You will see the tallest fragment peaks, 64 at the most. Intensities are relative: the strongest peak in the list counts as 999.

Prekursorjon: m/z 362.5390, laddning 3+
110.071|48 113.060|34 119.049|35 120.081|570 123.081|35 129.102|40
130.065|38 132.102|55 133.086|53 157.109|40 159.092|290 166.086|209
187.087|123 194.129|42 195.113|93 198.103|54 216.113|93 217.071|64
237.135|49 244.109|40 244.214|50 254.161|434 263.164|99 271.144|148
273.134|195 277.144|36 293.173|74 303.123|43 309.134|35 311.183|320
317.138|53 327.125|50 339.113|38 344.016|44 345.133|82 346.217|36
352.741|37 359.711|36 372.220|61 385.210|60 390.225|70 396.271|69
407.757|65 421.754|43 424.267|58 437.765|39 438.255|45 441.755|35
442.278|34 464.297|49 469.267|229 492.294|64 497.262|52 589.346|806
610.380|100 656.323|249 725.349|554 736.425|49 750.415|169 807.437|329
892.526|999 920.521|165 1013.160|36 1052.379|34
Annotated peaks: y(1) 166.086, y(4) 492.294, y(5) 589.346, b(2) 254.161, b(3) 311.183, b(4) 497.262, b(6) 750.415, b(7) 807.437, b(8) 920.521, b(2)-NH3 237.135, b(3)-H2O 293.173, a(4) 469.267, a(8) 892.526, int(GW-CO) 216.113, int(GW) 244.109, int(PRGL) 424.267, imm(F) 120.081, imm(W) 159.092
Match: RPGWPRGLF, probability 0.99
Modified residues: none
Elemental formula: C52H76N16O10
Calculated mass: 1084.5930 Da
Matched intensity: 60%
Protein: Tetratricopeptide repeat protein 31 (TTC31, Q49AM3)
Species: Homo sapiens
Measured neutral mass: 1084.595 Da
Order not shown by the fragments: R1-P2

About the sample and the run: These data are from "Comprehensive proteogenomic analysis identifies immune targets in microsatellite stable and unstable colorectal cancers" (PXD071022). The sample comes from Homo sapiens. Keep in mind that nobody digested this sample with a protease before measuring it. MS used: Orbitrap Ascend.